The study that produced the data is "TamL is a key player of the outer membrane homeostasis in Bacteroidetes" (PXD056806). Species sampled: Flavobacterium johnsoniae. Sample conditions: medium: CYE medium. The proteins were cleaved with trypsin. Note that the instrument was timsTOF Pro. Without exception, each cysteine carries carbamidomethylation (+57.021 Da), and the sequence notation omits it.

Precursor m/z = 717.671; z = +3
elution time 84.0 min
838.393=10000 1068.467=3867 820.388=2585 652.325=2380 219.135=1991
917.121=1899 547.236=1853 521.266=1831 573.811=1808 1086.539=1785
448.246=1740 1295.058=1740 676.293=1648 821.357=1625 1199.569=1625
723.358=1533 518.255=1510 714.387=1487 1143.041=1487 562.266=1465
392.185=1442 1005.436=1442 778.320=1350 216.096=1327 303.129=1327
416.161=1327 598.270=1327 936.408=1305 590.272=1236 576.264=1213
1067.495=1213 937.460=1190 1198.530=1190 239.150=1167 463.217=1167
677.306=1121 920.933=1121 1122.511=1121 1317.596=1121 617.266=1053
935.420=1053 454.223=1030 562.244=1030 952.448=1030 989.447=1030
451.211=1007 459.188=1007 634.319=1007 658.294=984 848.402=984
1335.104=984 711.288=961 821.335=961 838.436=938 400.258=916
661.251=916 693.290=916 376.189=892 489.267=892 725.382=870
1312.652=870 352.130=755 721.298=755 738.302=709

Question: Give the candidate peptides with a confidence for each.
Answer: NTSMLEYLDFVDAYLDNK (prob. 99%)

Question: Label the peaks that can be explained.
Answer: 838.393 y7, 820.388 y7-H2O, 652.325 y5, 676.293 b6, 821.357 b7-H2O, 1199.569 y10, 723.358 y6, 216.096 b2, 303.129 b3, 416.161 b4-H2O, 1067.495 y9-NH3, 937.460 y8, 463.217 int. DAYL, 935.420 b8-NH3, 952.448 b8, 634.319 y5-H2O, 658.294 b6-H2O, 376.189 y3, 489.267 y4, 1312.652 y11

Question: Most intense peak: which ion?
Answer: m/z 838.393 is assigned as y7, that is, the last 7 residues (DAYLDNK), charge 1+.

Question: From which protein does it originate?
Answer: TolC family protein (BKM63_20995, A0A1J7BMJ5), residues 385 to 402; it is shared, with other genes numbering 1.